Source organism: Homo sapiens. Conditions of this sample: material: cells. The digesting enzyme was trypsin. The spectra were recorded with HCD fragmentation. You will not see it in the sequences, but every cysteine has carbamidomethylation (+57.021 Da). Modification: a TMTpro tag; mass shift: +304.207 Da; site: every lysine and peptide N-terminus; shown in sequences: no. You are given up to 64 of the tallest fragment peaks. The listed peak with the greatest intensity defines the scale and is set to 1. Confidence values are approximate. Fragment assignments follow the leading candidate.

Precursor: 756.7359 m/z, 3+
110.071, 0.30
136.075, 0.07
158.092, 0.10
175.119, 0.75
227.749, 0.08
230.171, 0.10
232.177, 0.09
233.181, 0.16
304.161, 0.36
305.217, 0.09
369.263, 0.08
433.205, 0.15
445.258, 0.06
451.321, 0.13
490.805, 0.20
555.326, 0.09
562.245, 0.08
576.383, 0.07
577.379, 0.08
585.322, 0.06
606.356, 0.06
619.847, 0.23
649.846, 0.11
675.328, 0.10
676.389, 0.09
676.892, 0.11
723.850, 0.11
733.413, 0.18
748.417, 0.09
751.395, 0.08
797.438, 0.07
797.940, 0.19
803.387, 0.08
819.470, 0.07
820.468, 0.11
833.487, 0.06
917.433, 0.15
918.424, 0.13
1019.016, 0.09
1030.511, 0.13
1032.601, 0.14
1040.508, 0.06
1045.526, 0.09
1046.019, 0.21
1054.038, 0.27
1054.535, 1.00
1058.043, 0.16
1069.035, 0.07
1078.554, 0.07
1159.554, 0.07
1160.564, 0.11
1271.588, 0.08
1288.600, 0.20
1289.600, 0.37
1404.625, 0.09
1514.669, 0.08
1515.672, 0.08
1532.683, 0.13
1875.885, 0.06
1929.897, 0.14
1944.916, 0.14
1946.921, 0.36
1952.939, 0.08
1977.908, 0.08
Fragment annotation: 175.119 y1 | 304.161 y2 | 433.205 y3 | 562.245 y4 | 675.328 y5 | 803.387 y6 | 917.433 y7 | 1030.511 y8 | 1159.554 y9 | 1288.600 y10 | 369.263 b1^2+ | 490.805 b3^2+ | 555.326 b4^2+ | 619.847 b5^2+ | 676.389 b6^2+ | 733.413 b7^2+ | 797.438 b8^2+ | 158.092 y1-17 | 1271.588 y10-17 | 1514.669 y12-17 | 305.217 whole tag | 676.892 b6^2+ isotope | 1515.672 y12-17 isotope
Plausible peptides:
1. KQDEEINQIEEER	0.99
PTMs: only the fixed ones
Molecular formula: C83[13C]14H160N22[15N]4O35
Monoisotopic mass: 2267.1890 Da
Error: -1.4 ppm
Matched intensity: 37%
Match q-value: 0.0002
Measured neutral mass: 2267.186 Da
Residues the ladder does not order: Q2-D3